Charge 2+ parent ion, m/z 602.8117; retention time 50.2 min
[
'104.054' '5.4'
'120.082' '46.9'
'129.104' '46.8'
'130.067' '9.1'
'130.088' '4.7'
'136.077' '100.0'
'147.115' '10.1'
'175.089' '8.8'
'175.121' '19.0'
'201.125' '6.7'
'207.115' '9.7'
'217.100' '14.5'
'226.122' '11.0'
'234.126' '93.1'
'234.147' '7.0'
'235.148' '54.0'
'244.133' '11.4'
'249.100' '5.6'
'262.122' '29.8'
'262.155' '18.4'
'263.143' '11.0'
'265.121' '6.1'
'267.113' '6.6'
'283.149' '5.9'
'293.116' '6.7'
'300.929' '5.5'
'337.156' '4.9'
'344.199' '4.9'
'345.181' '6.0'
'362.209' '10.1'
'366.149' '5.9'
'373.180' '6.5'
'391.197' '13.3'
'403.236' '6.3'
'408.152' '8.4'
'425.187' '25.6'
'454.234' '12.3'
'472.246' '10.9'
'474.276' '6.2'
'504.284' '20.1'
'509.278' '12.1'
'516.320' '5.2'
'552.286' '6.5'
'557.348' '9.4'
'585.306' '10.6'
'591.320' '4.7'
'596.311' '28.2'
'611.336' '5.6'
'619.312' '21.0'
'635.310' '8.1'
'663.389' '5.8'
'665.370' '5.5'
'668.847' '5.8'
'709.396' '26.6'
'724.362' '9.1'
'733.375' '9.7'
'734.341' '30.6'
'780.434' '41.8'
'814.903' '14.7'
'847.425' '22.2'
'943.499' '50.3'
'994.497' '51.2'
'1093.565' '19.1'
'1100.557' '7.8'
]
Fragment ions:
147.115,y1
234.147,y2
362.209,y3
509.278,y4
596.311,y5
709.396,y6
780.434,y7
943.499,y8
262.122,b2
425.187,b3
129.104,y1-H2O
130.088,y1-NH3
344.199,y3-H2O
345.181,y3-NH3
234.126,a2
201.125,int. LS
120.082,imm(F)
136.077,imm(Y)
Likeliest peptide: NFYALSFQSK
Reliability: 99%
Precursor mass error: +13.6 ppm
Intensity explained: 50%
Measured neutral mass: 1203.609 Da
Order not shown by the fragments: N1-F2

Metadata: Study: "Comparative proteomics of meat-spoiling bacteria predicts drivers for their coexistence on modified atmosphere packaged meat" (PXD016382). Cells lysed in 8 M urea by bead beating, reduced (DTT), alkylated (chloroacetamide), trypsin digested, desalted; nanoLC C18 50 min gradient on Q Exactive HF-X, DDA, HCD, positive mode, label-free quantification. The protein sample was treated with trypsin for digestion. The fragmentation method was HCD, and the measurements were made on Q Exactive HF-X.